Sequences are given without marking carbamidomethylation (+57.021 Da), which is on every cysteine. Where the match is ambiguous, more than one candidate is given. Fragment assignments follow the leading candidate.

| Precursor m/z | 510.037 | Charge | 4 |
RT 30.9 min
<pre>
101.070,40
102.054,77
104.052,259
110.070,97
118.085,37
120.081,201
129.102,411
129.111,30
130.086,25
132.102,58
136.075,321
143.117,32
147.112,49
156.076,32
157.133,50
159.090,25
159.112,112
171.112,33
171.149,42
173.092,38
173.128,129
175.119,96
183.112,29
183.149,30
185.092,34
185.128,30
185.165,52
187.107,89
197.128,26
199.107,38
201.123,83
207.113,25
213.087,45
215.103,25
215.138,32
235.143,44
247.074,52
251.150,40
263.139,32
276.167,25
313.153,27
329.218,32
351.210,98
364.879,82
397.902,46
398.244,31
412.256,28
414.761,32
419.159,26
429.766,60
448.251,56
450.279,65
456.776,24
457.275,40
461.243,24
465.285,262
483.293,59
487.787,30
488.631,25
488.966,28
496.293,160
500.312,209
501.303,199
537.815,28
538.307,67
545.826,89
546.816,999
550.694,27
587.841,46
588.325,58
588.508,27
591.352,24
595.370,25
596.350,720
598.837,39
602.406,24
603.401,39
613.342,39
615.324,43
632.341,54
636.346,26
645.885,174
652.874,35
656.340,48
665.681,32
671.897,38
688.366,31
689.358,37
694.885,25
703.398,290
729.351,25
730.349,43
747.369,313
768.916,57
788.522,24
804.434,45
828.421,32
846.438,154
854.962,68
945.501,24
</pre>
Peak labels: 276.17 y2, 461.24 y4, 429.77 y7 2+, 465.29 y8 2+, 546.82 y9 2+, 364.88 y9 3+, 596.35 y10 2+, 397.90 y10 3+, 645.89 y11 2+, 703.40 y12 2+, 768.92 y13 2+, 804.43 y14 2+, 854.96 y15 2+, 329.22 b3, 501.30 b5, 632.34 b6, 747.37 b7, 846.44 b8, 945.50 b9, 102.05 y1-H2O, 456.78 y8-NH3 2+, 537.82 y9-H2O 2+, 538.31 y9-NH3 2+, 587.84 y10-NH3 2+, 694.89 y12-NH3 2+, 412.26 b4-H2O, 483.29 b5-H2O, 730.35 b7-NH3, 828.42 b8-H2O, 157.13 int(AL-CO), 173.09 int(TA), 173.13 int(TV-CO), 183.11 int(TV-H2O), 185.13 int(AL), 187.11 int(DV-CO), 201.12 int(TV), 215.10 int(DV), 235.14 int(VY-CO), 247.07 int(MD), 263.14 int(VY), 419.16 int(TAMD), 101.07 imm. Q, 104.05 imm. M, 136.08 imm. Y
Peptide matches:
  KTVTAMDVVYALKRQGRT	near certain
PTMs: none
Theoretical neutral mass: 2036.1201 Da
Bonds covered: 11 of 17

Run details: Organism(s): Homo sapiens. MS/MS fragmentation: HCD.